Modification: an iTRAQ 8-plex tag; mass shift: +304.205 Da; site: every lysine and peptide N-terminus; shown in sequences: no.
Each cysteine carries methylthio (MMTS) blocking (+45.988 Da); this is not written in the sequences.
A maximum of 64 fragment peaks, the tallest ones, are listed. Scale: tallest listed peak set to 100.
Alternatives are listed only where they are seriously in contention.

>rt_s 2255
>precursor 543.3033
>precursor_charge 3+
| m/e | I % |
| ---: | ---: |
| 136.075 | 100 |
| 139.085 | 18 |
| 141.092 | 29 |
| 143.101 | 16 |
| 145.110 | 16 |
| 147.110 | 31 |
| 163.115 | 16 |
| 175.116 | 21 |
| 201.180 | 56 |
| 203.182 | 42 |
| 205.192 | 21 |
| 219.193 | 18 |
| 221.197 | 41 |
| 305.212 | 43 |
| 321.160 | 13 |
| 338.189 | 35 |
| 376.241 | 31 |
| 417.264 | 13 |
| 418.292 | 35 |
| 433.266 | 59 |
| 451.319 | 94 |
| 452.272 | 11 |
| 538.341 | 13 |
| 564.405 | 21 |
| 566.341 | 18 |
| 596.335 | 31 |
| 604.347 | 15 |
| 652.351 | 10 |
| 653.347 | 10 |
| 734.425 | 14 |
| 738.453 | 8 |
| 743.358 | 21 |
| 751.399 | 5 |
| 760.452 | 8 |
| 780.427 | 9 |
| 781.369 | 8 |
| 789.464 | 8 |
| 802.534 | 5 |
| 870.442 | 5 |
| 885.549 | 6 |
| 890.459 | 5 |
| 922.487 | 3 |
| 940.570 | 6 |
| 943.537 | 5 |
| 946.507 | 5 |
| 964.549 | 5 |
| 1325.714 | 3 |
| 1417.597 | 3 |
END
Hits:
#1 QYM[Oxidation]FSSLK | 0.99
Chemical formula: C60[13C]14H118N16[15N]2O20S | Calculated mass: 1626.8901 Da | Error: -1.2 ppm | Bond coverage: 6 of 7 | Species: Homo sapiens | Order not shown by the fragments: none
Identified fragments: 136.075 = Y immonium; 305.212 = intact tag; 433.266 = b1; 451.319 = y1; 564.405 = y2; 596.335 = b2; 738.453 = y4; 743.358 = b3; 885.549 = y5

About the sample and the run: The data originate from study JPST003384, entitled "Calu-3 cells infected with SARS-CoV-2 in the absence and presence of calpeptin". The sample was obtained from Homo sapiens. Experimental condition: strain: Calu-3; material: cells. Digestion was done with trypsin. Measured on TripleTOF 5600.